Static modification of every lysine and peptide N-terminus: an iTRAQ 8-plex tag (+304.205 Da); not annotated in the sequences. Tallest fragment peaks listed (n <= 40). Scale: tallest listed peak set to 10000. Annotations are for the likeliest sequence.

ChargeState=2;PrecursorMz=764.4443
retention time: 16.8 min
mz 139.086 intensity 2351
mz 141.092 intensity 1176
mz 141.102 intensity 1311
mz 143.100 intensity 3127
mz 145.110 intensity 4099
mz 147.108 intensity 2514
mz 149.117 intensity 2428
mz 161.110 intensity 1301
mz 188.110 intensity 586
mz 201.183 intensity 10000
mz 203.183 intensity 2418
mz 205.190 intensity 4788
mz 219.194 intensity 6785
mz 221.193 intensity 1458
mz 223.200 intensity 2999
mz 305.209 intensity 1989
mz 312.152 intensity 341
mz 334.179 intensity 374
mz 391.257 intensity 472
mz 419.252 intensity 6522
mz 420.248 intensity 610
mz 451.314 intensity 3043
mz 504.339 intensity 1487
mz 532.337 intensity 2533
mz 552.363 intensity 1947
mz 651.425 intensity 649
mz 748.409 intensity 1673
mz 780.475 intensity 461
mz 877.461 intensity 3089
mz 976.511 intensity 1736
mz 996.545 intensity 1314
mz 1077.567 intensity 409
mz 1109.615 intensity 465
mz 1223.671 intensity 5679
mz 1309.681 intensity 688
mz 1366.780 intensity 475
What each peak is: 451.314 = y1 +K | 552.363 = y2 +T | 651.425 = y3 +V | 780.475 = y4 +E | 996.545 = y6 +SE | 1109.615 = y7 +L | 419.252 = b1 +N | 532.337 = b2 +L | 748.409 = b4 +SE | 877.461 = b5 +E | 976.511 = b6 +V | 1077.567 = b7 +T | 391.257 = a1 | 504.339 = a2 | 305.209 = whole tag
Candidate sequences:
1. NLSEEVTK, firm, 99%
Chemical formula: C52[13C]14H114N16[15N]2O22
Theoretical neutral mass: 1526.8765 Da
Share of listed intensity explained: 33%
Species: Acanthochromis polyacanthus
Order not fixed by the main ion series: S3-E4

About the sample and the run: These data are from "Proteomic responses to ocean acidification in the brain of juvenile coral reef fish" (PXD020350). Sample origin: Acanthochromis polyacanthus. The sample: material: whole brain; time: juvenile, 5 weeks old; extract: protein, tryptic peptides, SCX fractionated; mixed channels: control and elevated CO2 (short-term, long-term, inter-generational) for sensitive and tolerant parental phenotypes. Proteins were subjected to digestion with trypsin. Recorded on Q Exactive HF.